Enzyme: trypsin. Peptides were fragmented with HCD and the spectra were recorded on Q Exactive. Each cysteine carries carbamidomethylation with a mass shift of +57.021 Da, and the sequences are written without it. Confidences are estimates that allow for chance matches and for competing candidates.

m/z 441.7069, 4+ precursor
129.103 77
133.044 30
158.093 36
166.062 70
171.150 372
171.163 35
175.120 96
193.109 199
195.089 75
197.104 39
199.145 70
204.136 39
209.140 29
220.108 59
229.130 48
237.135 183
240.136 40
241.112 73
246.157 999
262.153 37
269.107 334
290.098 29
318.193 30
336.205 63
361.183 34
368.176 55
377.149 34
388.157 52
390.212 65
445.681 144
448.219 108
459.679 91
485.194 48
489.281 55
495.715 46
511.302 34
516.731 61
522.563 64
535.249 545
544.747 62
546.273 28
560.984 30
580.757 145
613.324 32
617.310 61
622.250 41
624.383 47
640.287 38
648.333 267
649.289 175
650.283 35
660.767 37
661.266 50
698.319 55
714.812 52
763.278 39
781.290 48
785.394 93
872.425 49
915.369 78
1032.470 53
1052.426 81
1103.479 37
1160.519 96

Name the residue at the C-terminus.
R = arginine.

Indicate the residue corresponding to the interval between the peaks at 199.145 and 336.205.
Delta = 137.060; match: histidine (H) (residue mass 137.059).

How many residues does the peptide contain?
Number of residues: 16.

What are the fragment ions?
175.120 -> y1 | 246.157 -> y2 | 361.183 -> y3 | 448.219 -> y4 | 535.249 -> y5 | 648.333 -> y6 | 785.394 -> y7 | 872.425 -> y8 | 516.731 -> y9++ | 1160.519 -> y11 | 580.757 -> y11++ | 649.289 -> y12++ | 714.812 -> y13++ | 522.563 -> y14+++ | 199.145 -> b2 | 336.205 -> b3 | 158.093 -> y1-NH3 | 229.130 -> y2-NH3 | 640.287 -> y12-H2O++ | 318.193 -> b3-H2O | 171.150 -> a2 | 195.089 -> HG internal | 209.140 -> VH-CO internal | 237.135 -> VH internal | 241.112 -> HM-CO internal | 269.107 -> HM internal | 290.098 -> SSD internal | 368.176 -> VHM internal | 133.044 -> C(cam) immonium

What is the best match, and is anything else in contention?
{"VVHMHGACSHLSSDAR": "99%"}